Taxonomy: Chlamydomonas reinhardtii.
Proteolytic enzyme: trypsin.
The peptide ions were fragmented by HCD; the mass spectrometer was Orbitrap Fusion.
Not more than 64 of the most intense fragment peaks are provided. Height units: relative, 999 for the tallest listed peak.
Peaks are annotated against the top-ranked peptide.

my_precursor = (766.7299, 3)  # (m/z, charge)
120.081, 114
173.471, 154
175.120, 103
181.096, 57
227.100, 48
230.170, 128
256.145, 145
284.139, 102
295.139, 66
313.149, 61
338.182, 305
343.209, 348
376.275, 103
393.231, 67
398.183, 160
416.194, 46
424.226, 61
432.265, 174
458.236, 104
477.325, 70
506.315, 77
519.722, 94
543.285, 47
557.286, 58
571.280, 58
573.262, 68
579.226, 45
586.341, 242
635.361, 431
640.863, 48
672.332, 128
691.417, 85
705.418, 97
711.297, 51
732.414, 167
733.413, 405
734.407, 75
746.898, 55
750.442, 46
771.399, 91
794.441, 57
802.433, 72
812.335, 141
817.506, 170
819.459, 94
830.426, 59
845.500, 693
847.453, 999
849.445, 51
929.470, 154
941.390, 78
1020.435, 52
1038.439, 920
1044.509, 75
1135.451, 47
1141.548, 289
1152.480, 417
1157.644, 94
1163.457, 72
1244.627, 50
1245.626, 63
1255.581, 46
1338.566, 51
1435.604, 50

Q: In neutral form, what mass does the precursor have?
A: Applying (m/z − 1.00728) × 3 yields 2297.168 Da.

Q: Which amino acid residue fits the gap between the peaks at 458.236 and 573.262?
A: The distance between the peaks is 115.026, which fits the residue mass of aspartate (D), 115.027.

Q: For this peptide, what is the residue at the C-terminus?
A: It is arginine (R).

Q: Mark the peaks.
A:
- y1 +R, 175.120
- y3 +PA, 343.209
- y4 +D, 458.236
- y5 +D, 573.262
- y6 +V, 672.332
- y7 +V, 771.399
- y9 +GT, 929.470
- y11 +PD, 1141.548
- y11++, 571.280
- y12 +N, 1255.581
- b1 +(+229.16)-Y, 393.231
- b2 +I, 506.315
- b3 +E, 635.361
- b4 +P, 732.414
- b5 +L, 845.500
- b8 +PTN, 1157.644
- a5, 817.506
- int. PTN-H2O, 295.139
- int. PTN, 313.149
- intact tag, 230.170

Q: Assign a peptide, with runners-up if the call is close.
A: (+229.16)-YIEPLPTNPDGTVVDDPAR (confident)

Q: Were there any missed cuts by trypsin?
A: No missed cleavages.

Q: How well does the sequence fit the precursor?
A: From the calculated m/z, 766.7320, an error of -2.8 ppm follows.